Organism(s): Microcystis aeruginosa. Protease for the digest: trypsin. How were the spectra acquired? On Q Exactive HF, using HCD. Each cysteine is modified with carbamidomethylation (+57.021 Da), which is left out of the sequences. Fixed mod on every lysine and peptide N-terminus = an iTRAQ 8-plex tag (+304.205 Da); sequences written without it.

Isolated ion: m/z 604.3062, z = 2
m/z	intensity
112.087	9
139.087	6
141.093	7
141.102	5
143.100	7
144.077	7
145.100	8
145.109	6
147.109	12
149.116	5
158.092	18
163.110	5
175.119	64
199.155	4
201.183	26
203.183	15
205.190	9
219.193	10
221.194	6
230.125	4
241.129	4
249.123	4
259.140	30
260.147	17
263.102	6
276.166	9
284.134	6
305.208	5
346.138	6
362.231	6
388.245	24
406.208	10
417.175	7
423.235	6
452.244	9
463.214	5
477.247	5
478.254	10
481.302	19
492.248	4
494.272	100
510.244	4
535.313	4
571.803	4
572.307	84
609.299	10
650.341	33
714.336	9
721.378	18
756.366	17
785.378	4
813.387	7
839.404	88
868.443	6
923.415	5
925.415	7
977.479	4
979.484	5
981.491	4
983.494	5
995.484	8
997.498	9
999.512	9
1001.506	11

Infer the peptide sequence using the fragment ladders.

Given a precursor m/z of 604.3062 and a charge of 2+, the neutral mass equals 1206.598 Da.

Reading the y ions from the C-terminus, with water plus a proton (19.018) as the start:
y1 175.119: +156.101 = R
y2 276.166: +101.047 = T
y3 423.235: +147.069 = F
y4 494.272: +71.037 = A
y5 609.299: +115.027 = D
y6 756.366: +147.067 = F
From the last y ion to the whole peptide (MH+): 451.24 = M(+15.99) with the terminal +304.21

b series, N-terminal end first, starting from the mass of a proton (1.007):
b1 452.244: +451.237 = M(+15.99) with the terminal +304.21
b3 714.336: +262.092 = a gap (could be D + F, or M + M, in either order)
b4 785.378: +71.042 = A
Whole peptide (MH+, less water) minus the last b ion: 404.22 = a gap, left open

Peptide: M(+15.99)FDAFTR | calculated mass: 1206.601 Da.

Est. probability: 99%
Assigned peaks: 112.087 is immonium R-NH3, 158.092 is y1-NH3+, 175.119 is y1+, 259.140 is y2-NH3+, 276.166 is y2+, 406.208 is y3-NH3+, 423.235 is y3+, 452.244 is b1+, 477.247 is y4-NH3+, 494.272 is y4+, 572.307 is precursor-CH4SO++, 609.299 is y5+, 650.341 is b3-CH4SO+, 714.336 is b3+, 721.378 is b4-CH4SO+, 756.366 is y6+, 785.378 is b4+, 868.443 is b5-CH4SO+